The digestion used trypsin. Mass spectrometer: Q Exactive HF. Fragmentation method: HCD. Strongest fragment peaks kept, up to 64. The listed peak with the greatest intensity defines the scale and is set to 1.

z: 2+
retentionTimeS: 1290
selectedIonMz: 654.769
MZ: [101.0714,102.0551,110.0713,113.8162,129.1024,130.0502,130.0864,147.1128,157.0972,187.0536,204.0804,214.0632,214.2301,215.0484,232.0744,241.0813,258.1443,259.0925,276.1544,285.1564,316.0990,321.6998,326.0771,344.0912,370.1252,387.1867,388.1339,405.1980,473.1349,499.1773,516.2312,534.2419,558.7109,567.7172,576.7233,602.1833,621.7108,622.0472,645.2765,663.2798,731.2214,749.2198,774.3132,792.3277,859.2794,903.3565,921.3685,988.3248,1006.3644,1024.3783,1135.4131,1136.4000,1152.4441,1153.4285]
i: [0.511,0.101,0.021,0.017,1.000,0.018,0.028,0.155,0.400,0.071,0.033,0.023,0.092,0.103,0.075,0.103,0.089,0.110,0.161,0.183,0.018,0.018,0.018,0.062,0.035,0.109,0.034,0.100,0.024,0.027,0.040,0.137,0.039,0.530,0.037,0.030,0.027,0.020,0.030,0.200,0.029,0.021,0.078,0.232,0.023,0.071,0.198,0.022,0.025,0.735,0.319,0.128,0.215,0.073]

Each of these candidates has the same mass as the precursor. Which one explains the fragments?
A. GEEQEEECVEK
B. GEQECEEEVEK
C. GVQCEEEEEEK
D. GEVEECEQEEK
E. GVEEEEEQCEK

C, peptide GVQCEEEEEEK. Matches among the b and y ions: 2 for A, 2 for B, 12 for C, 3 for D and 5 for E.

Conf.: 0.99
Identified fragments: 101.0714: imm. Q, 102.0551: imm. E, 129.1024: a2, 130.0864: y1-NH3, 147.1128: y1, 157.0972: b2, 204.0804: QC-CO internal, 232.0744: QC internal, 241.0813: EE-H2O internal, 258.1443: y2-H2O, 259.0925: EE internal, 276.1544: y2, 285.1564: b3, 370.1252: EEE-H2O internal, 387.1867: y3-H2O, 388.1339: EEE internal, 405.1980: y3, 516.2312: y4-H2O, 534.2419: y4, 567.7172: y9-H2O++, 576.7233: y9++, 645.2765: y5-H2O, 663.2798: y5, 774.3132: y6-H2O, 792.3277: y6, 903.3565: y7-H2O, 921.3685: y7, 1006.3644: y8-H2O, 1024.3783: y8, 1135.4131: y9-NH3, 1152.4441: y9